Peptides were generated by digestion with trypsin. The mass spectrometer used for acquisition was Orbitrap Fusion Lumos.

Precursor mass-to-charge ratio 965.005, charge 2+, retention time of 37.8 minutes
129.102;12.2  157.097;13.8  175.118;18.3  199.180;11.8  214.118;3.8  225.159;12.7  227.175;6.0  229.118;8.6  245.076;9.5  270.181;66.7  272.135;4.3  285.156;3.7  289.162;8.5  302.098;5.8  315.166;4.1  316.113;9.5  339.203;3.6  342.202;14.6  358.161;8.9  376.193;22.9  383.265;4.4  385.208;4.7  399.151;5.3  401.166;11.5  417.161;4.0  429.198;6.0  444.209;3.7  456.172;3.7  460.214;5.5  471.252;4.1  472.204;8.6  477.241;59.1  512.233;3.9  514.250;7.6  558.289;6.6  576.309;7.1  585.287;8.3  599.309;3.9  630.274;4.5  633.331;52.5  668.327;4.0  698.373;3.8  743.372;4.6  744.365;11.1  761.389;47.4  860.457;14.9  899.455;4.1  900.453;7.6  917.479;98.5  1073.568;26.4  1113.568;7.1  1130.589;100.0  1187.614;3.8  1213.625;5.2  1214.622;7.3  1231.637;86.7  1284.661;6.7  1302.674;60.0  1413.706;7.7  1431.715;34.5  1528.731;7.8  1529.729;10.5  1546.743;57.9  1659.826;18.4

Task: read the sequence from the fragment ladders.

Charge 2+ and m/z 965.005 put the neutral mass of the precursor at 1927.995 Da.

The y ladder begins at 19.018 (water plus a proton) and is read from the C-terminus:
y1 175.118: +156.100 = R
y2 289.162: +114.044 = N
y3 376.193: +87.031 = S
y4 477.241: +101.048 = T
y5 576.309: +99.068 = V
y6 633.331: +57.022 = G
y7 761.389: +128.058 = Q
y8 860.457: +99.068 = V
y9 917.479: +57.022 = G
y? 1073.568: +156.089 = maybe R, or G + V; order not shown
y? 1130.589: +57.021 = G
y? 1231.637: +101.048 = T
y? 1302.674: +71.037 = A
y? 1431.715: +129.041 = E
y? 1546.743: +115.028 = D
y? 1659.826: +113.083 = L/I
Step from the final y ion to the whole peptide (MH+): 269.18 = maybe L/I + R; order not shown

Start at 1.007 (a proton) and follow the b series from the N-terminus:
b? 157.097: +156.090 = maybe R, or G + V; order not shown
b? 270.181: +113.084 = L/I
b? 383.265: +113.084 = L/I
b? 698.373: +315.108 = maybe E + W; order not shown

Reading, N- to C-terminus: [156.090]LLDEATG[156.089]GVQGVTSNR (unresolved stretches are given as masses). L = Leu or Ile.

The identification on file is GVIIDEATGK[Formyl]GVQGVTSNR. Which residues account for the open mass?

156.090 = GV (calculated 156.090)
156.089 = K[Formyl] (calculated 156.090)
The peptide's calculated mass is 1927.996 Da.

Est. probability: 0.90
Labelled peaks: 129.102 [a2+]; 157.097 [b2+]; 175.118 [y1+]; 199.180 [internal II-CO]; 214.118 [internal GK[Formyl]]; 227.175 [internal II]; 229.118 [internal ID]; 245.076 [internal DE]; 270.181 [b3+]; 272.135 [y2-NH3+]; 285.156 [internal GVQ]; 289.162 [y2+]; 315.166 [internal TGK[Formyl]]; 316.113 [internal DEA]; 342.202 [internal IID]; 358.161 [internal IDE]; 376.193 [y3+]; 383.265 [b4+]; 417.161 [internal DEAT]; 429.198 [internal IDEA]; 460.214 [y4-NH3+]; 477.241 [y4+]; 576.309 [y5+]; 633.331 [y6+]; 698.373 [b7+]; 743.372 [y7-H2O+]; 744.365 [y7-NH3+]; 761.389 [y7+]; 860.457 [y8+]; 900.453 [y9-NH3+]; 917.479 [y9+]; 1073.568 [y10+]; 1113.568 [y11-NH3+]; 1130.589 [y11+]; 1213.625 [y12-H2O+]; 1214.622 [y12-NH3+]; 1231.637 [y12+]; 1284.661 [y13-H2O+]; 1302.674 [y13+]; 1413.706 [y14-H2O+]; 1431.715 [y14+]; 1528.731 [y15-H2O+]; 1529.729 [y15-NH3+]; 1546.743 [y15+]; 1659.826 [y16+]